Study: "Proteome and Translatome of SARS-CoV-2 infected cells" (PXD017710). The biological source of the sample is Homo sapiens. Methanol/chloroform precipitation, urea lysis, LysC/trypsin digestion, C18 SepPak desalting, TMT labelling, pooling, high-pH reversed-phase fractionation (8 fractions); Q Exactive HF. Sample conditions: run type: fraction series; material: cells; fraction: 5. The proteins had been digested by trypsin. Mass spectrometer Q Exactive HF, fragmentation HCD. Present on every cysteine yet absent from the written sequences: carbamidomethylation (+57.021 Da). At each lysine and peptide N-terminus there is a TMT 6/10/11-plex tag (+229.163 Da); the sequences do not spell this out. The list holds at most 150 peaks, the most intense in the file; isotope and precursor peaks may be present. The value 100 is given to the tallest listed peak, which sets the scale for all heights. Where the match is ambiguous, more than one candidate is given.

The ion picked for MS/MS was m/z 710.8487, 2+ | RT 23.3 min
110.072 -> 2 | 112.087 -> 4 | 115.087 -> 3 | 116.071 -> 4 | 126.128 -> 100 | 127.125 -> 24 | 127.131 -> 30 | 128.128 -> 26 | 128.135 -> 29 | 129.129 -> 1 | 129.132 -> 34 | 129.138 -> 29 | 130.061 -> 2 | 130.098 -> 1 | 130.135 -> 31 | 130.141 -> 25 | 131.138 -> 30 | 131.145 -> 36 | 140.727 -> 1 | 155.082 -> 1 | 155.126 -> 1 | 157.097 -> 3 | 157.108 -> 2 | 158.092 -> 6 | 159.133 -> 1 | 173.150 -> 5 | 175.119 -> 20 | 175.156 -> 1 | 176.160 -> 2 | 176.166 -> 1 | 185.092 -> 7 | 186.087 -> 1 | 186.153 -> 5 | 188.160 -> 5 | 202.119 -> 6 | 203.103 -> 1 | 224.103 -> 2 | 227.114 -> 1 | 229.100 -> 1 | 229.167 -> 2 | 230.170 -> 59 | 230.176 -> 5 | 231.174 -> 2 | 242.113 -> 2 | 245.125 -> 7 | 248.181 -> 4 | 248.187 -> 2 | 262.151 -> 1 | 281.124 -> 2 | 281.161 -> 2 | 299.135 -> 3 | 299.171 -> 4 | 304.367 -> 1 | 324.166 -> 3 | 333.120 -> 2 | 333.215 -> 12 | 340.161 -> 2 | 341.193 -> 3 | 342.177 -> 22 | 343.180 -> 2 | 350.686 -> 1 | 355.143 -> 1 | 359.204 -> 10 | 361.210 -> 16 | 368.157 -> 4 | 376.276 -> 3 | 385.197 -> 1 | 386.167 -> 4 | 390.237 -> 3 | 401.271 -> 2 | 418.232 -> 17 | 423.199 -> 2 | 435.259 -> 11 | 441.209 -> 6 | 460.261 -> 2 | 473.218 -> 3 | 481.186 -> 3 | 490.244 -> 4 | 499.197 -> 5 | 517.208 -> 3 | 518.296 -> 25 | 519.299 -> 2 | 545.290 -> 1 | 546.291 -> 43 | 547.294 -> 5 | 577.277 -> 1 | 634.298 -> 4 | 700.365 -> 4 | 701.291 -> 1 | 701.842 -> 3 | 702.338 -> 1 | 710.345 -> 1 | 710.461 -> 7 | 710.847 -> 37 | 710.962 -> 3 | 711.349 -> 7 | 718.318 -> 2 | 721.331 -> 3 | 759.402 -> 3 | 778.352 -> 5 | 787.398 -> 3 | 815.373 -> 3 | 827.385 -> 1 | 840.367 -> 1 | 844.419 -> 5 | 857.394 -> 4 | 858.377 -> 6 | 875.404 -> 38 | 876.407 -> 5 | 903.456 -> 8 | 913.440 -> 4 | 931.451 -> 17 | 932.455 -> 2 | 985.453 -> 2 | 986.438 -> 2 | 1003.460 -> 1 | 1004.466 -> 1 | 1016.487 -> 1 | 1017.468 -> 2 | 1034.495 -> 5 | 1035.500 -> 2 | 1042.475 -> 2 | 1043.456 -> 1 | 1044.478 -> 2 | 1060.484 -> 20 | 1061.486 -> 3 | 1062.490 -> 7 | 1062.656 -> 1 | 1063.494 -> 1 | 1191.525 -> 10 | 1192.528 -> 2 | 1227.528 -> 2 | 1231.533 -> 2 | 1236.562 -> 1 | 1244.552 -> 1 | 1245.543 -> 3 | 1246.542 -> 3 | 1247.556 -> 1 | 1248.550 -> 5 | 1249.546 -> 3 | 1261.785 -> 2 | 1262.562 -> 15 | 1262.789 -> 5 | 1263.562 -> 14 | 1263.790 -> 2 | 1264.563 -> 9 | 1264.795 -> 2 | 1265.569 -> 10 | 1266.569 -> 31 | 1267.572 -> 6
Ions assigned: reporter ion = 126.128 | whole tag = 230.170 | b3 = 546.291 | y9 = 875.404 | parent++ = 710.847 | reporter ion = 131.145 | reporter ion = 129.132 | reporter ion = 130.135 | reporter ion = 131.138 | reporter ion = 127.131 | reporter ion = 129.138 | reporter ion = 128.135 | reporter ion = 128.128 | a3 = 518.296 | reporter ion = 130.141 | reporter ion = 127.125 | y3-NH3 = 342.177 | y11 = 1060.484 | y1 = 175.119 | b2 = 418.232 | b8 = 931.451 | b1 = 361.210 | a1 = 333.215 | y3 = 359.204 | a8 = 903.456 | int(PS) = 185.092 | y2-NH3 = 245.125 | b9 = 1062.490 | parent++ M+1 = 711.349 | y9-NH3 = 858.377 | y1-NH3 = 158.092 | y8 = 778.352 | y9 M+1 = 876.407 | a9 = 1034.495 | b7 = 844.419 | b3 M+1 = 547.294 | b8-H2O = 913.440 | y6 = 634.298 | imm(R-NH3) = 112.087 | y9-H2O = 857.394 | y4 = 490.244 | b5 = 700.365 | int(PGSGS) = 386.167 | b6 = 787.398 | int(PS-CO) = 157.097 | int(PGSG) = 299.135 | parent-H2O++ = 701.842 | int(PGSGSM) = 517.208 | y4-NH3 = 473.218 | a6 = 759.402 | y11 M+1 = 1061.486 | y7 = 721.331 | a2 = 390.237 | y3-H2O = 341.193 | int(PGS-H2O) = 224.103 | a3 M+1 = 519.299 | b8 M+1 = 932.455 | int(PGS) = 242.113 | y11-H2O = 1042.475 | whole tag M+1 = 231.174 | b9-H2O = 1044.478 | y1-H2O = 157.108 | a9 M+1 = 1035.500 | y10-H2O = 985.453 | y10-NH3 = 986.438 | y3-NH3 M+1 = 343.180 | int(GQPG) = 340.161 | int(GQ) = 186.087 | int(MP) = 229.100 | parent-H2O++ M+1 = 702.338 | reporter ion = 129.129 | b9 M+1 = 1063.494 | y10 M+1 = 1004.466 | y2 = 262.151 | y11-NH3 = 1043.456 | y5 = 577.277 | int(PG) = 155.082 | b7-NH3 = 827.385 | y10 = 1003.460
Candidate sequences:
1. MGQPGSGSMPSR 0.99
Monoisotopic mass: 1419.6802 Da
Precursor error: +1.9 ppm
Share of listed intensity explained: 77%
Bonds covered: 11 of 11
Protein match: Ataxin-2 (ATXN2, Q99700)
Location: 516-527
Species: Homo sapiens
Order not shown by the fragments: none